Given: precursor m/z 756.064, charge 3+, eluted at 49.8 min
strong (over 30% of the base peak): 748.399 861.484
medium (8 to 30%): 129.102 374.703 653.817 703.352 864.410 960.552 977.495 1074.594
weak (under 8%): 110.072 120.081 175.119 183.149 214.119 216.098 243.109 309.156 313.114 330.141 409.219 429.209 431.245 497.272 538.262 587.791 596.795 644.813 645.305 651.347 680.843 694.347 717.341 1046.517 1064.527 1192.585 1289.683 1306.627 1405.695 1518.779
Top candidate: KLASSDDFISQNVIPLEAYR
Probability correct: 0.99
Monoisotopic mass: 2265.1641 Da; Protein match: Zinc finger protein 644 (ZNF644, Q9H582); Position in protein: 1110-1129; Species: Homo sapiens; Order not shown by the fragments: K1-D7, A18-Y19
Fragment matches: imm(F) (120.081); y1 (175.119); internal-NV (214.119); internal-SQ (216.098); internal-QN (243.109); internal-SQN (330.141); y6++ (374.703); y3 (409.219); internal-SQNV (429.209); y7++ (431.245); y4 (538.262); b11-H2O++ (587.791); b11++ (596.795); b12-H2O++ (644.813); b12-NH3++ (645.305); y5 (651.347); b12++ (653.817); b13-H2O++ (694.347); b13++ (703.352); b7 (717.341); y6 (748.399); y7 (861.484); b8 (864.410); y8 (960.552); b9 (977.495); b10 (1064.527); y9 (1074.594); b11 (1192.585); y11 (1289.683); b12 (1306.627); b13 (1405.695); b14 (1518.779)

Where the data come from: Source organism: Homo sapiens. Sample conditions: strain: U2OS; material: cells; extract: SUMO-modified peptides enriched; method: Q Exactive HF, fractionated; fraction: fraction 5. Ions fragmented via HCD.